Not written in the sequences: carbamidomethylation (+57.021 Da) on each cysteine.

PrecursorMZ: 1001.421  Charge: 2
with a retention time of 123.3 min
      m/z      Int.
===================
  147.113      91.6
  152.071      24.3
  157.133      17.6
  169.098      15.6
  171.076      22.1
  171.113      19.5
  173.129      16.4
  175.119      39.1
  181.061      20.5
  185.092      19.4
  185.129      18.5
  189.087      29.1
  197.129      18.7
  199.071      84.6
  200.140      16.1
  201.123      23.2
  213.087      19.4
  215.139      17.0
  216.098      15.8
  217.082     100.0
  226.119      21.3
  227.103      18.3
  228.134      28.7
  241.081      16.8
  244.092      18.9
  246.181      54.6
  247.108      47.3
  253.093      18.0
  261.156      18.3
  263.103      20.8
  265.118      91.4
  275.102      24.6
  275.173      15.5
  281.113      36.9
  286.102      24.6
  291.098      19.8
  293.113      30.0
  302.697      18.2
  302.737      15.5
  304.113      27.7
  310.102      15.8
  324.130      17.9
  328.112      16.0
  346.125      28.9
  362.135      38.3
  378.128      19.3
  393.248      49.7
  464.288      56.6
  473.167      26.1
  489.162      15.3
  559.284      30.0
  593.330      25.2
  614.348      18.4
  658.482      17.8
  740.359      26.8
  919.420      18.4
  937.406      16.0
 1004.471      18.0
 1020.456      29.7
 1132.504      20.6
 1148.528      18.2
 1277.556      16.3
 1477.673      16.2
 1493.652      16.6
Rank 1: EYSESEEQTYM(diox)EAFVK, probability 90%
Mods: dioxidation on M11; Calculated mass: 2000.8197 Da; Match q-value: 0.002; Source protein: Cathepsin L-like (cpl-1, O45734); Precursor neutral mass: 2000.827 Da; Residues whose order the peaks leave open: E1-Y2, S3-E4, S5-E6, Y10-M11
Identified fragments: 147.11 y1, 246.18 y2, 265.12 a2, 275.10 b2-H2O, 286.10 internal-SES-H2O, 293.11 b2, 304.11 internal-SES, 328.11 internal-ESE-H2O, 346.13 internal-ESE, 362.14 b3-H2O, 393.25 y3, 464.29 y4, 593.33 y5, 919.42 y7, 1020.46 y8, 1148.53 y9, 1277.56 y10, 1493.65 y12

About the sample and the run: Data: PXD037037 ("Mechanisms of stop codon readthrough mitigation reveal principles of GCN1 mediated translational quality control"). The study covers Caenorhabditis elegans and Homo sapiens. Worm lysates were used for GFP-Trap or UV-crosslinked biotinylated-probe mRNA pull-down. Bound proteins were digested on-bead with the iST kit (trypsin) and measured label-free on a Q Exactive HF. Digestion protease: trypsin. MS2 spectra: HCD, acquired on Q Exactive HF.